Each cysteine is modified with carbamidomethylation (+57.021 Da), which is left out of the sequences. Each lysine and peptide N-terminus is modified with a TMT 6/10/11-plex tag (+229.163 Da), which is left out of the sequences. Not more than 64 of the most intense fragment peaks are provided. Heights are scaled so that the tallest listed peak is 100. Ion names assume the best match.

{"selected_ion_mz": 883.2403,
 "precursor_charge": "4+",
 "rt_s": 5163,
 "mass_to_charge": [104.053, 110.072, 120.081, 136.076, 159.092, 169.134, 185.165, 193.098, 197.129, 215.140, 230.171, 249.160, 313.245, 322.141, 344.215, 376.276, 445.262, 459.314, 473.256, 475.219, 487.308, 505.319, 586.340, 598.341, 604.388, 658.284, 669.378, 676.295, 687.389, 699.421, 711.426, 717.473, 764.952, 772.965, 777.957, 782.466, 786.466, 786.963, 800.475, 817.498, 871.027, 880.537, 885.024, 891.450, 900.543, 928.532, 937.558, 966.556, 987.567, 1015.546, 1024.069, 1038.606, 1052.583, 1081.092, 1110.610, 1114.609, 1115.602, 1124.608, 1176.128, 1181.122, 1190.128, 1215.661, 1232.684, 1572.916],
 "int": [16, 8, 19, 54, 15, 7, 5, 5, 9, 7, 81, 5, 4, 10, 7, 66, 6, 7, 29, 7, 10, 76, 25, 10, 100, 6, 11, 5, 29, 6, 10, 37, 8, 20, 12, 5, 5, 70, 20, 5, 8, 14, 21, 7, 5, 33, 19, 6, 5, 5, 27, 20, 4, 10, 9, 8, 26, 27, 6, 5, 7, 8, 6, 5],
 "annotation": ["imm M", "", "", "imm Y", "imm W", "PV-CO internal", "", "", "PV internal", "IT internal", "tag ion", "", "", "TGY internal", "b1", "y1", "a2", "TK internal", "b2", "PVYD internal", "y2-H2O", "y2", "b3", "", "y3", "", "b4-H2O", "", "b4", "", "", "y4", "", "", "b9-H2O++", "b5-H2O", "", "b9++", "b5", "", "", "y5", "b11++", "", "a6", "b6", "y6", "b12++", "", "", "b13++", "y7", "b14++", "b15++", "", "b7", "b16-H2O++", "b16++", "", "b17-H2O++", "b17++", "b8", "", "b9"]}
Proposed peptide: NEITLQWTKPVYDGGSMITGYIVEK - 0.99
Elemental formula: C153[13C]12H260N33[15N]3O46S
Bonds covered: 23 of 24
From protein: Titin (Ttn, A2ASS6)
Location: 25324-25348
Precursor neutral mass: 3528.932 Da
Stretches of unproven order: P10-V11

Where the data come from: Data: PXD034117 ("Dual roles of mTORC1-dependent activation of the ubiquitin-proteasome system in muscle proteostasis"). Organism of origin: Mus musculus. The sample: material: skeletal muscle. The proteins underwent trypsin digestion. Tandem mass spectra were obtained on Q Exactive HF.